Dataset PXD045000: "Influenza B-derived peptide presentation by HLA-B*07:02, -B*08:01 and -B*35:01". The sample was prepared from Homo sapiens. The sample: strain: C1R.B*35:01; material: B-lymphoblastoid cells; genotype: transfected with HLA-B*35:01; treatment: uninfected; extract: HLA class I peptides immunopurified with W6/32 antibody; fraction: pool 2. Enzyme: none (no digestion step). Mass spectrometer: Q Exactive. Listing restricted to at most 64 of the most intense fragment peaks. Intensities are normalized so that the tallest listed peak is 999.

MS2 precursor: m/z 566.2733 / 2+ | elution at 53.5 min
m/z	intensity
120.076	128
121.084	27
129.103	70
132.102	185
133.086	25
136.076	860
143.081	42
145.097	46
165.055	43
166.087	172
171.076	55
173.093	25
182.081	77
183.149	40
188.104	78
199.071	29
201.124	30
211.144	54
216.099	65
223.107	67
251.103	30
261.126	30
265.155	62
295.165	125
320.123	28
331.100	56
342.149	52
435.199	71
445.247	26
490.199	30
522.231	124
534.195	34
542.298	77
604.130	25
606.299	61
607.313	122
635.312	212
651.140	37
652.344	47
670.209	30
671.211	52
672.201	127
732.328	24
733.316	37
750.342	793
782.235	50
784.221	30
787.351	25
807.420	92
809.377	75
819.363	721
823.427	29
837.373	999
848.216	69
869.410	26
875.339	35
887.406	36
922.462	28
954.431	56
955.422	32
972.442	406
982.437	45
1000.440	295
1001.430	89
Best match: RYDSIDSYL
Certainty: 99%
Mods: none
Theoretical neutral mass: 1130.5244 Da
Error: +6.7 ppm
Explained intensity: 67%
Organism: Homo sapiens
Neutral mass: 1130.532 Da
Residues whose order the peaks leave open: R1-D3
Assigned peaks:
- 132.10: y1
- 136.08: imm Y
- 201.12: int. SI
- 223.11: int. SY-CO
- 251.10: int. SY
- 295.17: y2
- 435.20: b3
- 522.23: b4
- 635.31: b5
- 732.33: b6-H2O
- 733.32: b6-NH3
- 750.34: b6
- 809.38: a7
- 819.36: b7-H2O
- 837.37: b7
- 972.44: a8
- 1000.44: b8